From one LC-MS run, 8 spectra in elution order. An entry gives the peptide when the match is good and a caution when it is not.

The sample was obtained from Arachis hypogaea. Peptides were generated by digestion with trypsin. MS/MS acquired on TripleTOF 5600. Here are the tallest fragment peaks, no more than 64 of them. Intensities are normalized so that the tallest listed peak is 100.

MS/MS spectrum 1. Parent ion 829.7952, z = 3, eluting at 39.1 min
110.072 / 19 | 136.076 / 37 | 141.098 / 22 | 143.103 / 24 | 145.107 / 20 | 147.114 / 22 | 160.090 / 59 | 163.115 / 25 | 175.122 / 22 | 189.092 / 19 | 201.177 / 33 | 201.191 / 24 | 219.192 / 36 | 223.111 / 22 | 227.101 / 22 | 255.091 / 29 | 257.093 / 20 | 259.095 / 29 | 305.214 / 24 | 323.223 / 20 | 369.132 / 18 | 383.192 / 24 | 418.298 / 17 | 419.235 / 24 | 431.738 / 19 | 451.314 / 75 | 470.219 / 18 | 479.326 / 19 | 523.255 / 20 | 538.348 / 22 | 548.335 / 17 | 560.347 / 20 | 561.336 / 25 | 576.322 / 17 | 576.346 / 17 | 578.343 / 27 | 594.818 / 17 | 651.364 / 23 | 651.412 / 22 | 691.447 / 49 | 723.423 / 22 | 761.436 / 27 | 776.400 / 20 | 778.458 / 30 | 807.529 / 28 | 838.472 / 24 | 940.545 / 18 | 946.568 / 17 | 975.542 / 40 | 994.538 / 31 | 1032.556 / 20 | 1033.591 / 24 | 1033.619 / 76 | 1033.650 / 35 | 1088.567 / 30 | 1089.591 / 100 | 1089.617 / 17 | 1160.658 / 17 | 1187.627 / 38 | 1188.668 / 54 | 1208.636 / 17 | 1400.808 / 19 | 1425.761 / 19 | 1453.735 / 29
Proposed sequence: [+304.2054]-RNGQTLNVLVSYDANSK[+304.2054] (highly likely)
Modifications: an iTRAQ 8-plex tag on the N-terminus and an iTRAQ 8-plex tag on K17 | Calculated monoisotopic mass: 2486.3703 Da | Order not shown by the fragments: R1-L9, S11-Y12, A14-N15
Peak assignments:
451.314 → y1
538.348 → y2
723.423 → y4
838.472 → y5
1088.567 → y7
1187.627 → y8
136.076 → Y immonium
305.214 → intact tag

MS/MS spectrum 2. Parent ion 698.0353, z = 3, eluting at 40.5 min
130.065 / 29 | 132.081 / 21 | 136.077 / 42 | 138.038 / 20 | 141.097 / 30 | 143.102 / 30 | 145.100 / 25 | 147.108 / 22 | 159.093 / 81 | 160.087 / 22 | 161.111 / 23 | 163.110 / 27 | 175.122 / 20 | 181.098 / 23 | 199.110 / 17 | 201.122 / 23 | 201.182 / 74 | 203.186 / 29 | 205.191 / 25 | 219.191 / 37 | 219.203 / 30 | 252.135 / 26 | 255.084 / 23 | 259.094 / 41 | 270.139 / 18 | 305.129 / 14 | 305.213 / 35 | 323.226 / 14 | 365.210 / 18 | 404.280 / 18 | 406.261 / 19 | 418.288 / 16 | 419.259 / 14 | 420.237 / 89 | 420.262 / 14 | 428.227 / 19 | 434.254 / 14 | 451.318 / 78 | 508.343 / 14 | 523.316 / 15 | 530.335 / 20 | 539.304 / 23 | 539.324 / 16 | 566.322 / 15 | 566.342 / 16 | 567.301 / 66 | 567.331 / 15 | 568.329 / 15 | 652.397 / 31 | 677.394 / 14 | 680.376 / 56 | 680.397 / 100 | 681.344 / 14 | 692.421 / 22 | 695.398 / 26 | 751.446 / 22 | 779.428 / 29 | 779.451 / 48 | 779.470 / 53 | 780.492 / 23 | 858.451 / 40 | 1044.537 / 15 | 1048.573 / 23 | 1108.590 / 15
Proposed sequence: [+304.2054]-DFLVPTAWYEDK[+304.2054] (almost certain)
Modifications: an iTRAQ 8-plex tag on the N-terminus and an iTRAQ 8-plex tag on K12 | Calculated monoisotopic mass: 2091.1138 Da | Order not shown by the fragments: P5-A7
Peak assignments:
451.318 → y1
566.342 → y2
695.398 → y3
858.451 → y4
1044.537 → y5
420.237 → b1
567.301 → b2
680.397 → b3
779.451 → b4
539.304 → a2
652.397 → a3
136.077 → Y immonium
159.093 → W immonium
305.213 → intact tag

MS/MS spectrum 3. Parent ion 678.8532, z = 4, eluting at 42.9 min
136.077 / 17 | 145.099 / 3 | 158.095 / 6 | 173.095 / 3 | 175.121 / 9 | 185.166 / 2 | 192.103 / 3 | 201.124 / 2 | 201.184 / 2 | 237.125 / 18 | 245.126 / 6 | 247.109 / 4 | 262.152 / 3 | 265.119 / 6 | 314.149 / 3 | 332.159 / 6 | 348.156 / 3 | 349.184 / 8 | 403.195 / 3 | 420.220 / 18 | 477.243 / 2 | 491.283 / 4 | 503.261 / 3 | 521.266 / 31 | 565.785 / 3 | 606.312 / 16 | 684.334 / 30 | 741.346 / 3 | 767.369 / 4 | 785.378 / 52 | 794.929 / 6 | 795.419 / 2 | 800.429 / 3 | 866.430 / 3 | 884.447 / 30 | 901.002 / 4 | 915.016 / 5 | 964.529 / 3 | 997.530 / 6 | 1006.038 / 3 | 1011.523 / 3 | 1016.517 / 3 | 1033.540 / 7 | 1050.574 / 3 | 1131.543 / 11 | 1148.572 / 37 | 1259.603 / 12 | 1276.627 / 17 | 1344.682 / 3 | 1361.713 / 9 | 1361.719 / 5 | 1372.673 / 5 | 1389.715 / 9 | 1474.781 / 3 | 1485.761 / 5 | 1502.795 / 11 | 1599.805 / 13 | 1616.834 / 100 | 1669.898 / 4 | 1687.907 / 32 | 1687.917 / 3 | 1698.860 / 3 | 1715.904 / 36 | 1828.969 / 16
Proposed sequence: [+304.2054]-WDRRDDQILNVLVTYTASSR (almost certain)
Modifications: an iTRAQ 8-plex tag on the N-terminus | Calculated monoisotopic mass: 2711.4298 Da | Order not shown by the fragments: R3-D5
Peak assignments:
175.121 → y1
262.152 → y2
349.184 → y3
420.220 → y4
521.266 → y5
684.334 → y6
785.378 → y7
884.447 → y8
997.530 → y9
491.283 → b1
606.312 → b2
1033.540 → b5
1148.572 → b6
1276.627 → b7
1389.715 → b8
1502.795 → b9
1616.834 → b10
1715.904 → b11
1828.969 → b12
915.016 → b12++
964.529 → b13++
158.095 → y1-NH3
245.126 → y2-NH3
332.159 → y3-NH3
403.195 → y4-NH3
503.261 → y5-H2O
767.369 → y7-H2O
866.430 → y8-H2O
1016.517 → b5-NH3
1131.543 → b6-NH3
565.785 → b6-H2O++
1259.603 → b7-NH3
1372.673 → b8-NH3
1485.761 → b9-NH3
1599.805 → b10-NH3
1698.860 → b11-NH3
1006.038 → b14-H2O++
1361.719 → a8
1687.917 → a11
201.124 → VT internal
247.109 → TY-H2O internal
265.119 → TY internal
136.077 → Y immonium

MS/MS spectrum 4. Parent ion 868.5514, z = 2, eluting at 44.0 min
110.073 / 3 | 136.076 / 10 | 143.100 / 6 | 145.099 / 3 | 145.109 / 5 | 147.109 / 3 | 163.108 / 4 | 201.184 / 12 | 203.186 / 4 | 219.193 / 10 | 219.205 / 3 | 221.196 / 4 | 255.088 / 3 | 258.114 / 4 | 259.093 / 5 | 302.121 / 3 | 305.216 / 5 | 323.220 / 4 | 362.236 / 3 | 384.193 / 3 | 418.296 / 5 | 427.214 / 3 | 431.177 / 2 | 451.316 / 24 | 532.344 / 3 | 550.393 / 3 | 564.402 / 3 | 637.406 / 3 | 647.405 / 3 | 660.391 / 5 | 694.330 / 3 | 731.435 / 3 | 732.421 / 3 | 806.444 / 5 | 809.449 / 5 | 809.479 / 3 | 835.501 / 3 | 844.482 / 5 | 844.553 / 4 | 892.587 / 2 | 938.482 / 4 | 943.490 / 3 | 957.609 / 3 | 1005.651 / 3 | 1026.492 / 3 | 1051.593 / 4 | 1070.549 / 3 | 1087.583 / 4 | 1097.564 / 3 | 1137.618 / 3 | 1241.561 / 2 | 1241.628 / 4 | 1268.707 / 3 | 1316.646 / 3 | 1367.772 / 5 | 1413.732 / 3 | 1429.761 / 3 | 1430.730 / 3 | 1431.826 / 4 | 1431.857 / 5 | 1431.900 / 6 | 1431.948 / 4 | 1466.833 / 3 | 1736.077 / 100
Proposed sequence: [+304.2054]-GGLQALLQSIK[+304.2054] (highly likely)
Modifications: an iTRAQ 8-plex tag on the N-terminus and an iTRAQ 8-plex tag on K11 | Calculated monoisotopic mass: 1735.0817 Da | Order not shown by the fragments: G2-L3, Q8-S9
Peak assignments:
451.316 → y1
564.402 → y2
892.587 → y5
1005.651 → y6
362.236 → b1
532.344 → b3
660.391 → b4
731.435 → b5
957.609 → b7
1736.077 → precursor

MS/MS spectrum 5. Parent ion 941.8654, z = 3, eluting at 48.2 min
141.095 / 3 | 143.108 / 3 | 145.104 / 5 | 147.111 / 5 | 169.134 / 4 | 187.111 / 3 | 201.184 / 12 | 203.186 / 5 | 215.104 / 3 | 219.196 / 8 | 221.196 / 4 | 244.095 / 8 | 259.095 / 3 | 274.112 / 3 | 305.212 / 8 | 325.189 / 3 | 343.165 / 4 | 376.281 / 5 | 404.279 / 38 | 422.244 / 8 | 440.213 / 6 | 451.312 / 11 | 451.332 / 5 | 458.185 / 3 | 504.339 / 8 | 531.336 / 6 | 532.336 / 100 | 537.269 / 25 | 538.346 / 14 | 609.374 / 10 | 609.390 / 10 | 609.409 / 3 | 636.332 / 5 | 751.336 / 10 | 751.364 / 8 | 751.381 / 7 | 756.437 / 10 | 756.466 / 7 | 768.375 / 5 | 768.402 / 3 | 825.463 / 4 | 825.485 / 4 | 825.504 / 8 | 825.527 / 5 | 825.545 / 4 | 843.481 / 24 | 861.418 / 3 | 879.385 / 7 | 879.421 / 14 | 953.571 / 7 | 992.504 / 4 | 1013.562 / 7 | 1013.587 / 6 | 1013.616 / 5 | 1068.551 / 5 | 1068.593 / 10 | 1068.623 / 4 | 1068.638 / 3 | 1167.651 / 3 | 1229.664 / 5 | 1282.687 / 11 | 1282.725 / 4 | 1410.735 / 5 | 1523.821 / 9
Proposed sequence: [+304.2054]-VQPPVQDVDQLASEGLSFASK[+304.2054] (almost certain)
Modifications: an iTRAQ 8-plex tag on the N-terminus and an iTRAQ 8-plex tag on K21 | Calculated monoisotopic mass: 2822.5275 Da | Order not shown by the fragments: P3-V5, S13-E14, G15-L16
Peak assignments:
451.312 → y1
538.346 → y2
609.390 → y3
756.466 → y4
843.481 → y5
422.244 → y5++
1013.587 → y7
1229.664 → y9
404.279 → b1
532.336 → b2
825.504 → b5
953.571 → b6
1068.593 → b7
1167.651 → b8
1282.687 → b9
1410.735 → b10
1523.821 → b11
825.485 → y5-H2O
376.281 → a1
504.339 → a2
440.213 → PVQD internal
458.185 → QDVD internal
636.332 → PPVQDV internal
305.212 → intact tag

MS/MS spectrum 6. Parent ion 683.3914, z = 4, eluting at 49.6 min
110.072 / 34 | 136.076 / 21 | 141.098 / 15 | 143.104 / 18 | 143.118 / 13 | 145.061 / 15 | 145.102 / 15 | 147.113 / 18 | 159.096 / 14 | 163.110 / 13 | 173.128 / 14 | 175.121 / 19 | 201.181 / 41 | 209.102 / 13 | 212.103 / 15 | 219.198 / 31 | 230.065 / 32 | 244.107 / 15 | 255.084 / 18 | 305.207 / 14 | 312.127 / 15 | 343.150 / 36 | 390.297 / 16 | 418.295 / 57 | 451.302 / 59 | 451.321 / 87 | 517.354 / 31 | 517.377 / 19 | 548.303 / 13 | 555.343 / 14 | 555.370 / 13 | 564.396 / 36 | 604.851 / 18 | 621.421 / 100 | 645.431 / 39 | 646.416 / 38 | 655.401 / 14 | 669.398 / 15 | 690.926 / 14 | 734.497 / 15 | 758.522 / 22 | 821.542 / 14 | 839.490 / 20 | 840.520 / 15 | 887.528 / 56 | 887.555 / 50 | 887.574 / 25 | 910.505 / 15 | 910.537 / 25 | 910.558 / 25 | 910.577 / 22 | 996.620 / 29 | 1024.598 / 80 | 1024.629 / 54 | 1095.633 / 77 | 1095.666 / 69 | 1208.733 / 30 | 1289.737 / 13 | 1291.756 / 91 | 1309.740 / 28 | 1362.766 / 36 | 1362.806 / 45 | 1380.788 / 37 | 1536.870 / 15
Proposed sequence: [+304.2054]-LVQIEHALTAVGSGQTSLGIK[+304.2054] (almost certain)
Modifications: an iTRAQ 8-plex tag on the N-terminus and an iTRAQ 8-plex tag on K21 | Calculated monoisotopic mass: 2729.5901 Da | Order not shown by the fragments: V2-Q3, V11-T16
Peak assignments:
451.321 → y1
564.396 → y2
621.421 → y3
734.497 → y4
821.542 → y5
418.295 → b1
645.431 → b3
758.522 → b4
887.555 → b5
1024.598 → b6
1095.633 → b7
1208.733 → b8
655.401 → b9++
1380.788 → b10
1291.756 → b9-H2O
1362.806 → b10-H2O
390.297 → a1
996.620 → a6
145.061 → GS internal
209.102 → HA internal
110.072 → H immonium

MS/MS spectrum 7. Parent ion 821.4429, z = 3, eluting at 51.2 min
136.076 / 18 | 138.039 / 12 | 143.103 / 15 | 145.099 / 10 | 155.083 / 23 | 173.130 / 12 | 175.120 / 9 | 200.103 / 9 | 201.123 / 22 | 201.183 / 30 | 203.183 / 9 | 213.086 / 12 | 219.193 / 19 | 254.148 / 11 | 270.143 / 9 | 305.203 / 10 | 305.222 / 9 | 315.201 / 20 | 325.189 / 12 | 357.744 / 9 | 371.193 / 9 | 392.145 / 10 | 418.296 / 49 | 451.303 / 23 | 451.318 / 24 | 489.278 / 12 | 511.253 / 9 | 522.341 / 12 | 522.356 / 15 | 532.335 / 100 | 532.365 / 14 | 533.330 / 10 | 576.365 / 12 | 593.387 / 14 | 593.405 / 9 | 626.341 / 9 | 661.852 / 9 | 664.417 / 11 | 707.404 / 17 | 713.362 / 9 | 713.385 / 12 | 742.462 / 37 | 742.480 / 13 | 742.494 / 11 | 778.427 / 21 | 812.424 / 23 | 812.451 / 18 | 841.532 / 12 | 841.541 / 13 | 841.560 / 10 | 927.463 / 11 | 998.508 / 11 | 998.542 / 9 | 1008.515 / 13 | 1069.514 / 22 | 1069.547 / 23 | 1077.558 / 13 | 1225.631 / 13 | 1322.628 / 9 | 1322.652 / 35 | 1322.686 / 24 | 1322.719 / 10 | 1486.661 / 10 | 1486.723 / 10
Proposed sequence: [+304.2054]-LTGMATESFEDIAQAAAK[+304.2054] (almost certain)
Modifications: an iTRAQ 8-plex tag on the N-terminus and an iTRAQ 8-plex tag on K18 | Calculated monoisotopic mass: 2461.2984 Da | Order not shown by the fragments: T2-G3, A5-E7, S8-D11, I12-Q14
Peak assignments:
451.318 → y1
522.356 → y2
593.387 → y3
664.417 → y4
418.296 → b1
576.365 → b3
707.404 → b4
1008.515 → b7
1486.723 → b11
1077.558 → b8-H2O
Probably co-isolated: [+304.2054]-LNPLVTSLSLYDIAGTPGVAADVSHVNTR (4+, m/z 821.95): y1 175.120, y4 489.278, b2 532.335, b4 742.480, b5 841.541, y8 927.463, y12 1225.631, y13 1322.686

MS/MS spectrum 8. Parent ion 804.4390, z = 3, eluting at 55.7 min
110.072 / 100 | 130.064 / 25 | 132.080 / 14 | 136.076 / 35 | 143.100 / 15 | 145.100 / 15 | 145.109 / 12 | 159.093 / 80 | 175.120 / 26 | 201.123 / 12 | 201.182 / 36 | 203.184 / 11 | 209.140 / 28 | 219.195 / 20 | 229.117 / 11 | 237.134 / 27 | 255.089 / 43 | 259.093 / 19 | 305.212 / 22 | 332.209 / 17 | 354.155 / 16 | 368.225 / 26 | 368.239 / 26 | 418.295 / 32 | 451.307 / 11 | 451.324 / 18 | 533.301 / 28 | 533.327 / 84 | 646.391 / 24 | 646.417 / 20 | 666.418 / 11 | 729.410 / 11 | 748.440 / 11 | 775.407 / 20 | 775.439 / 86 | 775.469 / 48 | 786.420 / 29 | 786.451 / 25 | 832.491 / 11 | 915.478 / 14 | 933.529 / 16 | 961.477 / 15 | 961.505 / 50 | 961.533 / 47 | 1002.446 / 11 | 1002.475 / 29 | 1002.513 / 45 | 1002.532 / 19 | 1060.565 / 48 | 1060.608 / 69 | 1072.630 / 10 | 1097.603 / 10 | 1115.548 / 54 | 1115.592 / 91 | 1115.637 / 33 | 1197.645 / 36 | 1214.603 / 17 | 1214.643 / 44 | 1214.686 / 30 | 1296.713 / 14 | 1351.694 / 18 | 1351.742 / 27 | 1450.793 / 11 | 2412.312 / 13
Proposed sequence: [+304.2054]-IDIEWVHVLSEGWASPLR (about even) / [+304.2054]-IDIEWVHVISEGWASPLR (about even)
Peak assignments (first sequence):
175.120 → y1
729.410 → y6
786.420 → y7
915.478 → y8
1002.513 → y9
1115.592 → y10
1214.643 → y11
1351.694 → y12
1450.793 → y13
418.295 → b1
533.327 → b2
646.417 → b3
775.439 → b4
961.533 → b5
1060.608 → b6
1197.645 → b7
1296.713 → b8
368.225 → y3-NH3
1097.603 → y10-H2O
961.505 → b14-H2O++
201.123 → LS internal
209.140 → VH-CO internal
237.134 → VH internal
110.072 → H immonium
159.093 → W immonium
305.212 → intact tag